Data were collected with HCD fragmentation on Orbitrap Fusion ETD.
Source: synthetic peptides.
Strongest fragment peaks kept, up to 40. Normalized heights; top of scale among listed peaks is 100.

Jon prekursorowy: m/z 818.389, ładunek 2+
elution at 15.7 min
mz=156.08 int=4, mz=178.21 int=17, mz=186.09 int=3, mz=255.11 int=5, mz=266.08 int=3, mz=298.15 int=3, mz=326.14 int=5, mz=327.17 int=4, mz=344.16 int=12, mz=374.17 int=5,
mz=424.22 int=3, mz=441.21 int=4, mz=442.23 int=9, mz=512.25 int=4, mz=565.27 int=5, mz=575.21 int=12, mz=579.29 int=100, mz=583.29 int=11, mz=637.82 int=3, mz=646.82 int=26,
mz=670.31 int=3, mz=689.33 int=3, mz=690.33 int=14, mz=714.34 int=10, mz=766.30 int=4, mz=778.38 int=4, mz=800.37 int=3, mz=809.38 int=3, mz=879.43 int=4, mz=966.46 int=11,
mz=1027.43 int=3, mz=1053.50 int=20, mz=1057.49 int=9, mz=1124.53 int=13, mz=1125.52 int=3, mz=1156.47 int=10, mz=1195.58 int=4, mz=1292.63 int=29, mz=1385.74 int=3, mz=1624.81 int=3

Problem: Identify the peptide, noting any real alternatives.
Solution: AGGASPAASSTAQPPTQH, 99%

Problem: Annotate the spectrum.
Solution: y1+ (156.08); b3+ (186.09); b5-H2O+ (326.14); internal PTQ (327.17); b5+ (344.16); internal QPPT (424.22); b6+ (441.21); b7+ (512.25); b8-H2O+ (565.27); y5+ (579.29); b8+ (583.29); y13-H2O++ (637.82); y13++ (646.82); b9+ (670.31); y6-H2O+ (689.33); y14++ (690.33); y7+ (778.38); precursor-H2O++ (809.38); y8+ (879.43); y9+ (966.46); y10+ (1053.50); b13+ (1057.49); y11+ (1124.53); y11+ 13C (1125.52); y12+ (1195.58); y13+ (1292.63)

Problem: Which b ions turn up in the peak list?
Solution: b3, b5, b6, b7, b8, b9 and b13.

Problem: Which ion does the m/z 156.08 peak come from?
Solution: At m/z 156.08 the ion is y1+, which denotes the last residue (H), charge 1+.

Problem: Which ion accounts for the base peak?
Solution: m/z 579.29 represents y5+, namely the last 5 residues (PPTQH), charge 1+.

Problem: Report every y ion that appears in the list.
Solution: y1, y5, y7, y8, y9, y10, y11, y12, y13 and y14.